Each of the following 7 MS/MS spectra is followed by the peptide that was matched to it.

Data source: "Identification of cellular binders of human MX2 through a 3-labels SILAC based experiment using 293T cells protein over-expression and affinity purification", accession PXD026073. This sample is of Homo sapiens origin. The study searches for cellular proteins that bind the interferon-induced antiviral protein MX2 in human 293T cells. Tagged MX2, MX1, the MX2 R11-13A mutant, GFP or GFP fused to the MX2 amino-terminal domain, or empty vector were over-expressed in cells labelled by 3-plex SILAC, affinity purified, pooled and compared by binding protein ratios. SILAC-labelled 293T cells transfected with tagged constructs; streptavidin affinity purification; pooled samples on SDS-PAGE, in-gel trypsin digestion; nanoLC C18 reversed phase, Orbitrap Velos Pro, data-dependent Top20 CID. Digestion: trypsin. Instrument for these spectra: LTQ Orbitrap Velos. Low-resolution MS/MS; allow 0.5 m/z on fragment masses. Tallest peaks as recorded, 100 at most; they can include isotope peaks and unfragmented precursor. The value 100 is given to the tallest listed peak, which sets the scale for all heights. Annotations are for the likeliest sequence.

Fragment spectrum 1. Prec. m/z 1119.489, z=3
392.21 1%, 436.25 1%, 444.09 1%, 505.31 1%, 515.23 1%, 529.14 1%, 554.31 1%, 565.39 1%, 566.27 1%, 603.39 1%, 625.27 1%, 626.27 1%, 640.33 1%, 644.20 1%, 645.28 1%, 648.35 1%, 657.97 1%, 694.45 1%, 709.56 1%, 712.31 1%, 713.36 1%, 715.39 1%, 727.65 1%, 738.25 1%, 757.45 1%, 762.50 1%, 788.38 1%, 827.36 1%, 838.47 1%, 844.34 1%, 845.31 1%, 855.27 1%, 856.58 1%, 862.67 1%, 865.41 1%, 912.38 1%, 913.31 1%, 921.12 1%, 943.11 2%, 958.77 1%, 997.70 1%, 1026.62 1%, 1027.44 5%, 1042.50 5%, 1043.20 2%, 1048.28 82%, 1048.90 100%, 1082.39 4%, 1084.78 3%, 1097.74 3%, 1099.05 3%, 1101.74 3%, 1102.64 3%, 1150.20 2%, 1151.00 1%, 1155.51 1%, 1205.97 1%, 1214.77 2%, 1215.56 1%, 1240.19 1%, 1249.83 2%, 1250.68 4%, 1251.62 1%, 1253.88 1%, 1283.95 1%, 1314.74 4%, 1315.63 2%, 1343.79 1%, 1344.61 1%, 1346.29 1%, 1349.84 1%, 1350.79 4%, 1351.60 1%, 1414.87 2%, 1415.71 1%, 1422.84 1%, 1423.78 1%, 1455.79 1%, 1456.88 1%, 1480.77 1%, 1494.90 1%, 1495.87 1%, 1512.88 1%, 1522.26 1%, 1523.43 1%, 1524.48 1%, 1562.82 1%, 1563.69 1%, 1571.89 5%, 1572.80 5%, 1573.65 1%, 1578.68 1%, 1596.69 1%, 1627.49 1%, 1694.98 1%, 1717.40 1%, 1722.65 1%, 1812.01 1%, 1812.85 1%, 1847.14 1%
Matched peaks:
1214.77  y_19(2+)
1571.89  y_26(2+)
1048.28  y_26(3+)
Proposed peptide: LTPGC[Carbamidomethyl]EAEAETEAIC[Carbamidomethyl]FFVQQFTDM[Oxidation]EHNR[Label:13C(6)15N(4)]
Confidence: fairly high
Competing matches: none

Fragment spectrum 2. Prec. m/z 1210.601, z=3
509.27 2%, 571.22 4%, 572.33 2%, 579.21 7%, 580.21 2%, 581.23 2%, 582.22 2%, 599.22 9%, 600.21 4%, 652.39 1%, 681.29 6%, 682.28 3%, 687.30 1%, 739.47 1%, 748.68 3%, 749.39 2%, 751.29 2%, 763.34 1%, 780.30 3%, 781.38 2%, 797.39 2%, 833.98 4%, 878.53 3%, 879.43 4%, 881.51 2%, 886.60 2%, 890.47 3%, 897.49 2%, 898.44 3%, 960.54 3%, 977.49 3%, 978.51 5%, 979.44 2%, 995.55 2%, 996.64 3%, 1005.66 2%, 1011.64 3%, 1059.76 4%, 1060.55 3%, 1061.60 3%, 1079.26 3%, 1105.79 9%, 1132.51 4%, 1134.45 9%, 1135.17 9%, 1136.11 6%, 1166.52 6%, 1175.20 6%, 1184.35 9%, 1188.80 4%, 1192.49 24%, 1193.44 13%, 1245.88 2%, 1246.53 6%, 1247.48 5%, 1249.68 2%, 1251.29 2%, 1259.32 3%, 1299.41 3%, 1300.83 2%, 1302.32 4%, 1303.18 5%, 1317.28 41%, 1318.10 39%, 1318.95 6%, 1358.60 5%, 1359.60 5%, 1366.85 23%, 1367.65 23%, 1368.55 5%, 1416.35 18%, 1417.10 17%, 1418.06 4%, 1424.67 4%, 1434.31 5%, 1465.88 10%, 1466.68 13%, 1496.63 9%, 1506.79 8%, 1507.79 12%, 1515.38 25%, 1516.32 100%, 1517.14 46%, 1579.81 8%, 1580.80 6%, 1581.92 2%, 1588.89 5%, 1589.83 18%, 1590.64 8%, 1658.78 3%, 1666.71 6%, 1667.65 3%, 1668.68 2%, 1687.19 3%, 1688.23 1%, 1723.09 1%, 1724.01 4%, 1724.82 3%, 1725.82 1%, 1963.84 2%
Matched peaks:
898.44  y_7
1132.51  y_9 +AY
1246.53  y_10 +N
1359.60  y_11 +L
890.47  y_15(2+)
1079.26  y_18(2+) +FTE
1259.32  y_22(2+)
1367.65  y_24(2+) +ES
1516.32  y_27(2+) +PSN
1589.83  y_28(2+) +F
1135.17  y_30(3+) +SH
599.22  b_5
1299.41  b_12
1963.84  b_18
1192.49  b_22(2+)
1366.85  b_25(2+) +NAY
581.23  b_5-H2O
582.22  b_5-NH3
879.43  b_8-H2O
1496.63  y_12 or b_27(2+)
600.21  b_5 iso1
1247.48  y_10 iso1
Proposed peptide: LNSHFPSNESSVSSFTEIGIHLNAYFLETSK[Label:13C(6)15N(2)]R[Label:13C(6)15N(4)]
Confidence: high
Competing matches: none

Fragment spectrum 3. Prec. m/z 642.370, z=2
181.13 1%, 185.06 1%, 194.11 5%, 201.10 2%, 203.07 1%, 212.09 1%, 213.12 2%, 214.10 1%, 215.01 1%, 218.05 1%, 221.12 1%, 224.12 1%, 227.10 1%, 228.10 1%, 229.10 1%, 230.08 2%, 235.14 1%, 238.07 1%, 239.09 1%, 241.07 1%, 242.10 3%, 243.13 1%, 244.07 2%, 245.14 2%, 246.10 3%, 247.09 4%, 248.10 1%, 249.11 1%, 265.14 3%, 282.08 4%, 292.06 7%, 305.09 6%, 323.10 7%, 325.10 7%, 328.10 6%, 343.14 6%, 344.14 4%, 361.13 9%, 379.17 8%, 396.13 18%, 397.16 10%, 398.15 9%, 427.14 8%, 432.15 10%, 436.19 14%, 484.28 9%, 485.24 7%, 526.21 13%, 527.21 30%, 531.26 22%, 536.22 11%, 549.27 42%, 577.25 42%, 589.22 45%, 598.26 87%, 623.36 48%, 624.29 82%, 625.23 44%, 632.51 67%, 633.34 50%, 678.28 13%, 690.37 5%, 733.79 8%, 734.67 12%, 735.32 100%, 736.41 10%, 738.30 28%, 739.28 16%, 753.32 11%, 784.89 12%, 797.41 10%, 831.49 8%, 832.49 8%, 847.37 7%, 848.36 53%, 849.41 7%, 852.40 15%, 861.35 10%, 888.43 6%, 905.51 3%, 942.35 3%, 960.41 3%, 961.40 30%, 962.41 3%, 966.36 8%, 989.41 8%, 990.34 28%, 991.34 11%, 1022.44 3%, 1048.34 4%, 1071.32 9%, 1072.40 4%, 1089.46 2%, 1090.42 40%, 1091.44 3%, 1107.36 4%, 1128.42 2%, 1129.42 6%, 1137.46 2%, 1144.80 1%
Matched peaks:
432.15  y_3 +NYK[Label:13C(6)15N(2)]
531.26  y_4 +V
678.28  y_5 +F
735.32  y_6 +G
848.36  y_7 +L
961.40  y_8 +L
1090.42  y_9 +E
194.11  b_2 +GK[Label:13C(6)15N(2)]
323.10  b_3 +E
436.19  b_4 +L
549.27  b_5 +L
753.32  b_7 +GF
852.40  b_8 +V
966.36  b_9 +N
1129.42  b_10 +Y
305.09  b_3-H2O
589.22  b_6-NH3
736.41  y_6 iso1
849.41  y_7 iso1
962.41  y_8 iso1
1091.44  y_9 iso1
Proposed peptide: GK[Label:13C(6)15N(2)]ELLGFVNYK[Label:13C(6)15N(2)]
Confidence: high
Competing matches: none

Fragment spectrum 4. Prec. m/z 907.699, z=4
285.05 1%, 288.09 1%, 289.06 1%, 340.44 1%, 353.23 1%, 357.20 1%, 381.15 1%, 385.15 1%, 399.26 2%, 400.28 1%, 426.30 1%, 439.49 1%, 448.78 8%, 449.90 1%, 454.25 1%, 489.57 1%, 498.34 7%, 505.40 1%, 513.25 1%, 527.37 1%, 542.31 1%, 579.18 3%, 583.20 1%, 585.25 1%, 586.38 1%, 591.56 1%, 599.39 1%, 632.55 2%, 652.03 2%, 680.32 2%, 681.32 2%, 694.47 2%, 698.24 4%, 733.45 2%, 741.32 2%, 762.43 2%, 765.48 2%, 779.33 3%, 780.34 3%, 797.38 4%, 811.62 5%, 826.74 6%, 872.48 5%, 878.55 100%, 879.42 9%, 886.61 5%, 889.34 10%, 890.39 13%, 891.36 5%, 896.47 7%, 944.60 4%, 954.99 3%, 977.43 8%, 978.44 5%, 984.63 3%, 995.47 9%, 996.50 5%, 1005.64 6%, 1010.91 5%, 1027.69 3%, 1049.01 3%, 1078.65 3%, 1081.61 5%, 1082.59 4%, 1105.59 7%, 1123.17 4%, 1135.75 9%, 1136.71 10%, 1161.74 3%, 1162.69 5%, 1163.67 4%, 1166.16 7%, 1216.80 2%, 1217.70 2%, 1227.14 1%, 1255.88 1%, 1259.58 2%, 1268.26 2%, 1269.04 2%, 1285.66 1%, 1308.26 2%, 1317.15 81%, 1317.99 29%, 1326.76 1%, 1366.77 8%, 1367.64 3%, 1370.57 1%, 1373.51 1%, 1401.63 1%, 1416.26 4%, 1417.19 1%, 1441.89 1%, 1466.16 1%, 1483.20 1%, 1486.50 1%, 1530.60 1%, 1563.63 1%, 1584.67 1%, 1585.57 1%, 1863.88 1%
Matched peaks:
579.18  y_5
1317.15  y_24(2+)
1416.26  y_26(2+) +VV
944.60  y_26(3+)
698.24  b_6
797.38  b_7 +V
896.47  b_8 +V
448.78  b_8(2+)
995.47  b_9 +V
680.32  b_6-H2O
681.32  b_6-NH3
779.33  b_7-H2O
878.55  y_24(3+) or b_8-H2O
977.43  b_9-H2O or y_27(3+)
996.50  b_9 iso1
Proposed peptide: QQTINLVVVPC[Carbamidomethyl]NVDIATTEALSMAHEVDPEGDR[Label:13C(6)]
Confidence: fairly high
Competing matches: none

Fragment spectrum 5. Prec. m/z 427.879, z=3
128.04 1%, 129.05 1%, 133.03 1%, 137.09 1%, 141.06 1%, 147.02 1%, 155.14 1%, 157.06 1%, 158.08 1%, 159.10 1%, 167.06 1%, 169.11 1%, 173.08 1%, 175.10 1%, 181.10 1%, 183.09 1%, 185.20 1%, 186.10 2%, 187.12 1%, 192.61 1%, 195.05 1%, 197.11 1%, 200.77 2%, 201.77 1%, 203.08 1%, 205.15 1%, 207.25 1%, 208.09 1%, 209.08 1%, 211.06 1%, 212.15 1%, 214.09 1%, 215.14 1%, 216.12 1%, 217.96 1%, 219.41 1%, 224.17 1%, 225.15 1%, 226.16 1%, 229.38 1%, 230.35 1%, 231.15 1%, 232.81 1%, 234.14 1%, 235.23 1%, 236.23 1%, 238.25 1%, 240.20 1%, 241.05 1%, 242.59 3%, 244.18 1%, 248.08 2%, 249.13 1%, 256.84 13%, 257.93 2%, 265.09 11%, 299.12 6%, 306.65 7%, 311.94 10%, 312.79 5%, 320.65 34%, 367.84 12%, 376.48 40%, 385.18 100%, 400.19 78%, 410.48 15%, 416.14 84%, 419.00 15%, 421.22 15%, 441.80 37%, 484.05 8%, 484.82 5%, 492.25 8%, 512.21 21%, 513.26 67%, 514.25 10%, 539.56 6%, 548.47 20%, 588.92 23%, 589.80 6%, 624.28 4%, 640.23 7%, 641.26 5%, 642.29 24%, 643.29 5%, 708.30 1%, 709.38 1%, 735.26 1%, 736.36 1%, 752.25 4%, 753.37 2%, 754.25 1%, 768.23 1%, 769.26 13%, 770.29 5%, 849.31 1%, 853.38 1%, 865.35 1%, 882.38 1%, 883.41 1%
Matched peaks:
400.19  y_3 +TNR[Label:13C(6)15N(4)]
513.26  y_4 +I
642.29  y_5 +E
512.21  b_4
256.84  b_4(2+)
640.23  b_5 +Q
320.65  b_5(2+)
769.26  b_6 +E
385.18  b_6(2+)
441.80  b_7(2+) +I
492.25  b_8(2+) +T
624.28  y_5-H2O
752.25  b_6-NH3
514.25  y_4 iso1
643.29  y_5 iso1
Proposed peptide: C[Carbamidomethyl]R[Label:13C(6)15N(4)]GQQEITNR[Label:13C(6)15N(4)]
Confidence: high
Competing matches: none

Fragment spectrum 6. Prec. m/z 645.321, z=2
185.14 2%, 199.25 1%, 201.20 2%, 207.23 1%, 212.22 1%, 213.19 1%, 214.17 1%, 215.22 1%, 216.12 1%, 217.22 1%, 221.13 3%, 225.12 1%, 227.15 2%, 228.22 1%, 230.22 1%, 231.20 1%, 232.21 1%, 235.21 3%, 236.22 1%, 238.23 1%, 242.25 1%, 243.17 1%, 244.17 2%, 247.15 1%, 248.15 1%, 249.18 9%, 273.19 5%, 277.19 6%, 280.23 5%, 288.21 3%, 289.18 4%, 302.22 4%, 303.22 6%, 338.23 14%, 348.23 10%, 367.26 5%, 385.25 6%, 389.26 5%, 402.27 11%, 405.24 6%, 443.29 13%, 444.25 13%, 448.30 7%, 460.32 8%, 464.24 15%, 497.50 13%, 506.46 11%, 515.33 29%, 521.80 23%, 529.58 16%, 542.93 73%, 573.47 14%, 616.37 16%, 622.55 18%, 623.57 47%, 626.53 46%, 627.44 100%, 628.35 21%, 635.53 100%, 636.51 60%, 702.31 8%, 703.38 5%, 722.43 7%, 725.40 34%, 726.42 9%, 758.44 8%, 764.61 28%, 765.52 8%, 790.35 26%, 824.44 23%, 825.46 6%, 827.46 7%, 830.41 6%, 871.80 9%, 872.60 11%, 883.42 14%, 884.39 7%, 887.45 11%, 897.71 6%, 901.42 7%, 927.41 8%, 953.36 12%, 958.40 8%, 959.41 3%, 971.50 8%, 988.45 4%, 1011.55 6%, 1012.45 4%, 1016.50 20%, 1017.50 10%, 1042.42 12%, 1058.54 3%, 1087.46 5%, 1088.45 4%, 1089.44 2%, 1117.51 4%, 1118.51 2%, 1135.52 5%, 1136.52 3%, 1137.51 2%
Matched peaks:
302.22  y_2 +FK[Label:13C(6)15N(2)]
389.26  y_3 +S
460.32  y_4 +A
725.40  y_6 +HQ
824.44  y_7 +V
971.50  y_8 +F
1058.54  y_9 +S
573.47  y_10(2+) +S
702.31  b_7
830.41  b_8 +Q
901.42  b_9 +A
988.45  b_10 +S
1135.52  b_11 +F
443.29  y_4-NH3
448.30  b_5-H2O
883.42  b_9-H2O
1117.51  b_11-H2O
703.38  b_7 iso1
726.42  y_6 iso1
825.46  y_7 iso1
1136.52  b_11 iso1
Proposed peptide: SGSSFVHQASFK[Label:13C(6)15N(2)]
Confidence: high
Competing matches: none

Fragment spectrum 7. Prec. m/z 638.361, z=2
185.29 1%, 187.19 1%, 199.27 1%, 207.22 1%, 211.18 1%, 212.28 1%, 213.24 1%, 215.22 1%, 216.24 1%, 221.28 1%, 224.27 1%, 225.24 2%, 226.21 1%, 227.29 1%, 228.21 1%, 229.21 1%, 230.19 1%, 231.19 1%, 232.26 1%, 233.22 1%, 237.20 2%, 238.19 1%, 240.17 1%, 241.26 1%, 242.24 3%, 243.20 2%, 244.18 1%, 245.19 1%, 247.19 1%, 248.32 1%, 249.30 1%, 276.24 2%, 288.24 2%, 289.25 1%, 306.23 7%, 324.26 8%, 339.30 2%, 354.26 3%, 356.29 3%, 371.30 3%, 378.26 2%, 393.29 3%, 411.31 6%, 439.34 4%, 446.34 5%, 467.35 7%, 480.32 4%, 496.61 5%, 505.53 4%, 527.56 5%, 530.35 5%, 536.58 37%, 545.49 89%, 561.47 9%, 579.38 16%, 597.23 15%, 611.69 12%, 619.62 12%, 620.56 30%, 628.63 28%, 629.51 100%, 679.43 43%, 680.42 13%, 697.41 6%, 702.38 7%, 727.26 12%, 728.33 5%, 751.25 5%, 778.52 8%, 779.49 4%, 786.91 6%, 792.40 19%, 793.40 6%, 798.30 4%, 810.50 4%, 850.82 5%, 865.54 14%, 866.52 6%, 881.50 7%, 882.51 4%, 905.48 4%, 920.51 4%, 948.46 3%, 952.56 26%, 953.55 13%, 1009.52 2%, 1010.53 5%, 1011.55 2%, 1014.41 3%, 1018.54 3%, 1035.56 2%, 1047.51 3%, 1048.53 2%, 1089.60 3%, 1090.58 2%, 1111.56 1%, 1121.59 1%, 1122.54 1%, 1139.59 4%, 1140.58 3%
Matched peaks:
242.24  y_2 +SK[Label:13C(6)15N(2)]
356.29  y_3 +N
679.43  y_6 +PLL
778.52  y_7 +V
865.54  y_8 +S
952.56  y_9 +S
1089.60  y_10 +H
545.49  y_10(2+)
324.26  b_3 +SVH
411.31  b_4 +S
597.23  b_6 +SV
920.51  b_9 +PLL
561.47  b_11(2+) +NS
536.58  y_10-H2O(2+)
306.23  b_3-H2O
393.29  b_4-H2O
480.32  b_5-H2O
579.38  b_6-H2O
629.51  p-H2O(2+)
680.42  y_6 iso1
866.52  y_8 iso1
953.55  y_9 iso1
1090.58  y_10 iso1
Proposed peptide: SVHSSVPLLNSK[Label:13C(6)15N(2)]
Confidence: high
Competing matches: none